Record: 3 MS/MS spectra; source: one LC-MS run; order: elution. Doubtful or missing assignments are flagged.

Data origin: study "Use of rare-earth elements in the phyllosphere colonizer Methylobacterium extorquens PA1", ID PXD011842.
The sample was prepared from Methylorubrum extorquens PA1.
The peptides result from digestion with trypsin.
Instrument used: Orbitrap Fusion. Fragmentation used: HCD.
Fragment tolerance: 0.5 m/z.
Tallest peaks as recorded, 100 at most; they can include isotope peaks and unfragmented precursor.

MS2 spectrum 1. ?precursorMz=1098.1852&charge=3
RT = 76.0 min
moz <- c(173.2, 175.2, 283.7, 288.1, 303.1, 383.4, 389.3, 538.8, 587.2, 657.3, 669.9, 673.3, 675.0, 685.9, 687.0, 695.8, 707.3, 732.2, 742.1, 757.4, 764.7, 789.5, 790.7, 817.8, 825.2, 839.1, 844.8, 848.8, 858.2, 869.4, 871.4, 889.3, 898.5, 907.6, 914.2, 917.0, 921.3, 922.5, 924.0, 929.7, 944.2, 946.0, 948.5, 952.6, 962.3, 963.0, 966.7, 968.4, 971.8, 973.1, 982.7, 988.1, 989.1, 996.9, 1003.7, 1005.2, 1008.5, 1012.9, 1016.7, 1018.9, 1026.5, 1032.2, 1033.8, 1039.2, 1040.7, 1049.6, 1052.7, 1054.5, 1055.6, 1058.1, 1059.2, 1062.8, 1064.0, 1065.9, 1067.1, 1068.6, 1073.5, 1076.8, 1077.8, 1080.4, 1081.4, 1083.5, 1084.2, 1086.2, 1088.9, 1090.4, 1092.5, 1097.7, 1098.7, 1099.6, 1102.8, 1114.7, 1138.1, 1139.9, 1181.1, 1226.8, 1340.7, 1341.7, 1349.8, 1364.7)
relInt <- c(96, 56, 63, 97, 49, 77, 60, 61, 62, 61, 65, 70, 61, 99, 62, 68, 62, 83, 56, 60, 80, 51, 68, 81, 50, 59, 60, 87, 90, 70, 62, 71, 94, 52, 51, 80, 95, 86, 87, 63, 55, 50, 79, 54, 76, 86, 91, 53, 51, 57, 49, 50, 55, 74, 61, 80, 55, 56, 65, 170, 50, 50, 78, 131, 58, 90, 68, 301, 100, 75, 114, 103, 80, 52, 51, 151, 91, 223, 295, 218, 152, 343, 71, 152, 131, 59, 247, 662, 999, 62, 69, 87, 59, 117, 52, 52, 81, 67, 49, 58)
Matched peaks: no ion series assigned
Interpretation: not identified

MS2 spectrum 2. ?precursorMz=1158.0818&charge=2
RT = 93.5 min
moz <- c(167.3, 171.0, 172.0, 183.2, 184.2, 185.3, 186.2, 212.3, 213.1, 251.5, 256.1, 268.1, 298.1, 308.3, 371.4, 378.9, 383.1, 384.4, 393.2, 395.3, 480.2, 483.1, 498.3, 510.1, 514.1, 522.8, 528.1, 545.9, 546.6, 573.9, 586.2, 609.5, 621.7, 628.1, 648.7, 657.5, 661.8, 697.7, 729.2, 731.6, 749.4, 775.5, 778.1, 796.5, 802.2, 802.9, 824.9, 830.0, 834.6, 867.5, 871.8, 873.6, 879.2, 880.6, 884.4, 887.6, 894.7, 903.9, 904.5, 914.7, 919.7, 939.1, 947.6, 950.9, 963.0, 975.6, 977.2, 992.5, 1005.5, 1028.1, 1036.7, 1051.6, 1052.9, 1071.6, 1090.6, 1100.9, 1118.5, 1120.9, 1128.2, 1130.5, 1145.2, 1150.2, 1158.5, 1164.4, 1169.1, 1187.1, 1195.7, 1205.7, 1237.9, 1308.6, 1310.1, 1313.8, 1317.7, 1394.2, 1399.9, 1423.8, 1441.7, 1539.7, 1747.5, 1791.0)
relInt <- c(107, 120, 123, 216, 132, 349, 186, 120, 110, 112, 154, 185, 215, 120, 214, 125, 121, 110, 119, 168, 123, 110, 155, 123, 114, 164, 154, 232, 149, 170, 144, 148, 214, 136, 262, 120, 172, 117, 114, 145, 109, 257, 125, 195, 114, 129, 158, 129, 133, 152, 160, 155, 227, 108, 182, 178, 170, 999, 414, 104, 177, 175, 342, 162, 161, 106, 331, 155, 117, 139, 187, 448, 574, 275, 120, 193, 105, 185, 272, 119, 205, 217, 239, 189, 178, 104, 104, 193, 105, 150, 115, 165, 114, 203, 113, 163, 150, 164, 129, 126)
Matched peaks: y5 546.6, y7 775.5, y8 904.5, y9 1051.6, y11 1308.6, y12 1423.8, y16(2+) 903.9, a2 185.3
Interpretation: IVPLSPGLDDAWFENDGQLTK (98%)
Theoretical neutral mass: 2314.1481 Da | From protein: Bifunctional cobalt-precorrin-7 (C(5))-methyltransferase/cobalt-precorrin-6B (C(15))-methyltransferase (KEC54_05920, A0AAX3WM54) | Order not fixed by the main ion series: I1-S5, P6-D9, A11-W12, N15-D16, G17-K21

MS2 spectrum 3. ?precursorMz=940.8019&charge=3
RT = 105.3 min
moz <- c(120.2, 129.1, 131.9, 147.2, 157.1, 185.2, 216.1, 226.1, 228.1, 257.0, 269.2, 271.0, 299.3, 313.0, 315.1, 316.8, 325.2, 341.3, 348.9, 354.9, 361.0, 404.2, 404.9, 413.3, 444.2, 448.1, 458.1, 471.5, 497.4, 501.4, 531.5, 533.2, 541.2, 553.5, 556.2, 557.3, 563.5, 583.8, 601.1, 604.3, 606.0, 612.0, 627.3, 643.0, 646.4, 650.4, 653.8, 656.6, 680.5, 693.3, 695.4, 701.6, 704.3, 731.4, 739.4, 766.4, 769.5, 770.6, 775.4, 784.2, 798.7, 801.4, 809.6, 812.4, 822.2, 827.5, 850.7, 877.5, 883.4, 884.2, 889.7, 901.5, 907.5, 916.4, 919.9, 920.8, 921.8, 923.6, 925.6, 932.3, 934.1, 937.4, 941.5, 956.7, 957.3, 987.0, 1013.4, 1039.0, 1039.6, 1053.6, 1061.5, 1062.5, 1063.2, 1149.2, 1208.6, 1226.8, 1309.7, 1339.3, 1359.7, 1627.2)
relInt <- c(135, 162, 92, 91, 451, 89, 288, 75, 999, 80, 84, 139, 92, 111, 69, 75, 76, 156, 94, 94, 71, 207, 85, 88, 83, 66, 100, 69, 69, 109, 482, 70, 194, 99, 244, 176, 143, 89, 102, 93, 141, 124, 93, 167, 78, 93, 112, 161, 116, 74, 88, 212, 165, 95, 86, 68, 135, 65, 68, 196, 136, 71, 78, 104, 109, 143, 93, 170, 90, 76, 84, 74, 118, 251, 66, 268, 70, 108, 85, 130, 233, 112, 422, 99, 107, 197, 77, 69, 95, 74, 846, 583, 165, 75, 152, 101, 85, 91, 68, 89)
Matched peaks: no ion series assigned
Interpretation: no reliable match